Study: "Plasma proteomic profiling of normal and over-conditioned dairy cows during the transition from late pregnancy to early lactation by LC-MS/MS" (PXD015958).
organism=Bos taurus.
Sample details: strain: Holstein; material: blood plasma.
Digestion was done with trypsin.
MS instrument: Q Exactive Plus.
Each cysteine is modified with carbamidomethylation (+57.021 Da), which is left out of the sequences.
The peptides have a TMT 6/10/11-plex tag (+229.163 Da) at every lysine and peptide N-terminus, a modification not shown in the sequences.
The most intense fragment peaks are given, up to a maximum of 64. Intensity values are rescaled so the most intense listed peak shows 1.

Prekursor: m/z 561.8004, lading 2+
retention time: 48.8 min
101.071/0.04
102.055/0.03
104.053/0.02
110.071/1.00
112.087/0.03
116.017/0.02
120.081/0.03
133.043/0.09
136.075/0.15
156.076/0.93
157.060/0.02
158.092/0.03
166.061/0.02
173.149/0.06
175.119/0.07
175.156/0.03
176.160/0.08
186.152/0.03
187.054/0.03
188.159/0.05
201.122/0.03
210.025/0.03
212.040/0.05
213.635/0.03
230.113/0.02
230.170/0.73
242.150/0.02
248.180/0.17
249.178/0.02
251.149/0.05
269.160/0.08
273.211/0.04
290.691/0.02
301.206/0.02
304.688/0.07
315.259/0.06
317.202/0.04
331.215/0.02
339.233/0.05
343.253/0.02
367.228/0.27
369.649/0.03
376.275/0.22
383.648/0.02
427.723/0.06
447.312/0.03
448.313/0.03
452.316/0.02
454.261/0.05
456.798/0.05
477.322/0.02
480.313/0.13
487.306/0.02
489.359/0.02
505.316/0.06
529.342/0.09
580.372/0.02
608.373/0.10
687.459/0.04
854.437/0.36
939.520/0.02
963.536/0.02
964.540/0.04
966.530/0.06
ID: HLQMDIH (confidence 90%)
Mods: only the fixed ones
Formula: C46[13C]4H80N13[15N]O13S
Backbone bonds with an ion: 5 of 6
Neutral mass: 1121.586 Da
Peptide ends: one end was not made by the enzyme
Order not shown by the fragments: M4-D5
Identified fragments:
101.071 immonium Q
104.053 immonium M
110.071 immonium H
156.076 y1
230.170 tag ion
242.150 internal LQ
251.149 y2-H2O
269.160 y2
339.233 a1
367.228 b1
427.723 b5^2+
452.316 a2
480.313 b2
580.372 a3
608.373 b3
854.437 b5